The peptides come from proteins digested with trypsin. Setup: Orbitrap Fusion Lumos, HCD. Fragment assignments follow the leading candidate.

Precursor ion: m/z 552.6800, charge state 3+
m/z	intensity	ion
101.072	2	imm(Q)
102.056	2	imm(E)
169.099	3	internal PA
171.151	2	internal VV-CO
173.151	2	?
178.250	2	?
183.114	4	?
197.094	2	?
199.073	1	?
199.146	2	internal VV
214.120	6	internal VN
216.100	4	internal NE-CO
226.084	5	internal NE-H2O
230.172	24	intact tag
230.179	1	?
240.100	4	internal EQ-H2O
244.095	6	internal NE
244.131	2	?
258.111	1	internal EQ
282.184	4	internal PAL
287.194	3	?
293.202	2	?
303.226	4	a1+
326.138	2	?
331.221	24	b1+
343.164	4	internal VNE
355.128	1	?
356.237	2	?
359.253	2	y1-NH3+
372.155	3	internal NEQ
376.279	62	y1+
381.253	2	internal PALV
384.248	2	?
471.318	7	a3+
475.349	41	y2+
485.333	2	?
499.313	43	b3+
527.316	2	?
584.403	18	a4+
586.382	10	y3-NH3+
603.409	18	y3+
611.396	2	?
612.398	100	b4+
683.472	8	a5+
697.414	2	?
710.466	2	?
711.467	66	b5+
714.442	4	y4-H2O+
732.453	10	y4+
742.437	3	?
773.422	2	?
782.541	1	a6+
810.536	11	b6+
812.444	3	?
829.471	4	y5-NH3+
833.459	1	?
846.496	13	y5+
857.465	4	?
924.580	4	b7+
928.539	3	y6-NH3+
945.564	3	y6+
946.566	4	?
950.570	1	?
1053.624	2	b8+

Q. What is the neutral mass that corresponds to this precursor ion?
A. A neutral mass of 1655.018 Da follows from (m/z − 1.00728) × 3.

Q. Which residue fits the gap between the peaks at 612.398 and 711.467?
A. The two peaks differ by 99.069; this matches valine (V), residue mass 99.068.

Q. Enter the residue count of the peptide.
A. Residues: 11.

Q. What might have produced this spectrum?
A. (tmt)-TPALVVNEQVK(tmt) (prob. 0.99)

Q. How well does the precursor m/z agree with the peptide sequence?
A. Against the calculated m/z of 552.6747, the error is +9.5 ppm.

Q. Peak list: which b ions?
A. b1, b3, b4, b5, b6, b7 and b8.

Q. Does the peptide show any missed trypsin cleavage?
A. No.